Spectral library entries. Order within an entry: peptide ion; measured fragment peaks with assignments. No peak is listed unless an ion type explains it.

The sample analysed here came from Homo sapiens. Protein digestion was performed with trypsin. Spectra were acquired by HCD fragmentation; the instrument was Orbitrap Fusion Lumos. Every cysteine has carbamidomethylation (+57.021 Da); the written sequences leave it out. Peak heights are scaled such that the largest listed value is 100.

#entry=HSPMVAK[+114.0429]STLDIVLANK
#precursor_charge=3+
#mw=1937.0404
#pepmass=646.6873
• add_peak(225.098, 100) "b2"
• add_peak(261.156, 28) "y2"
• add_peak(445.274, 28) "y4"
• add_peak(544.342, 36) "y5"
• add_peak(605.288, 21) "b6-H2O"
• add_peak(623.303, 46) "b6"
• add_peak(772.453, 49) "y7"
• add_peak(885.542, 38) "y8"
• add_peak(986.598, 27) "y9"
• add_peak(1073.623, 57) "y10"
$$$$
Match confidence: 99%

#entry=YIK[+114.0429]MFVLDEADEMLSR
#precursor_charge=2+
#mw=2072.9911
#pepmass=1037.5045
• add_peak(175.119, 6) "y1"
• add_peak(249.159, 19) "a2"
• add_peak(262.151, 8) "y2"
• add_peak(277.157, 5) "b2"
• add_peak(374.185, 25) "K[+114.0429]M internal"
• add_peak(375.235, 7) "y3"
• add_peak(506.278, 8) "y4"
• add_peak(519.293, 41) "b3"
• add_peak(521.256, 26) "K[+114.0429]MF internal"
• add_peak(620.320, 18) "K[+114.0429]MFV internal"
• add_peak(635.320, 18) "y5"
• add_peak(650.331, 11) "b4"
• add_peak(750.342, 10) "y6"
• add_peak(797.400, 13) "b5"
• add_peak(821.382, 15) "y7"
• add_peak(896.471, 13) "b6"
• add_peak(899.436, 18) "y14++"
• add_peak(899.934, 22) "y14++ 13C"
• add_peak(950.427, 31) "y8"
• add_peak(1065.453, 53) "y9"
• add_peak(1178.537, 88) "y10"
• add_peak(1277.605, 72) "y11"
• add_peak(1424.673, 100) "y12"
• add_peak(1555.713, 86) "y13"
• add_peak(1797.840, 11) "y14"
$$$$
Match confidence: 99%